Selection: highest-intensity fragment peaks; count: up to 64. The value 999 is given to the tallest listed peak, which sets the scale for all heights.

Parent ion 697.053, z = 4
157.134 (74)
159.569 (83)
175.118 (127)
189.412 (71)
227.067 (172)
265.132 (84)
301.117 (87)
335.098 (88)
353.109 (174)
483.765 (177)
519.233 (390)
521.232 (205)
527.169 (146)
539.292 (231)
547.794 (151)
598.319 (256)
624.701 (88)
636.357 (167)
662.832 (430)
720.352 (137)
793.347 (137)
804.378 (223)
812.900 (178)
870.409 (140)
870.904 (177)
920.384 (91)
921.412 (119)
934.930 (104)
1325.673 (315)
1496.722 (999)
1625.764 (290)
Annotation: 175.118 y(1) +R | 483.765 y(8)++ | 547.794 y(9)++ +Q | 598.319 y(10)++ +T | 720.352 y(12)++ +DE | 1496.722 y(13) +G | 812.900 y(14)++ +Q | 870.409 y(15)++ +N(deam) | 934.930 y(16)++ +E | 636.357 y(5)-NH3 | 804.378 y(14)-NH3++ | 227.067 b(2)-H2O | 527.169 b(5)-H2O | 301.117 int. GNE | 870.904 y(15)++ M+1
Putative peptide: EDGNEEDKEN(deam)QGDETQGQQPPQRR
Probability correct: 0.85
Close rivals: another sequence or form, 0.15
Elemental formula: C108H169N37O50
Theoretical neutral mass: 2784.1819 Da
Share of listed intensity explained: 53%
Bond coverage: 9 of 23
Order not fixed by the main ion series: E1-K8, D13-E14, G17-R23

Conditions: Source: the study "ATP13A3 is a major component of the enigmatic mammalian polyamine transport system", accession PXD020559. In terms of species, the sample is from Cricetulus griseus. Sample conditions: strain: CHO cells; material: cells; extract: membrane fraction. enzyme=trypsin. Measured on Q Exactive HF. Fragment m/z values are singly charged equivalents where a charge could be assigned, and as recorded otherwise.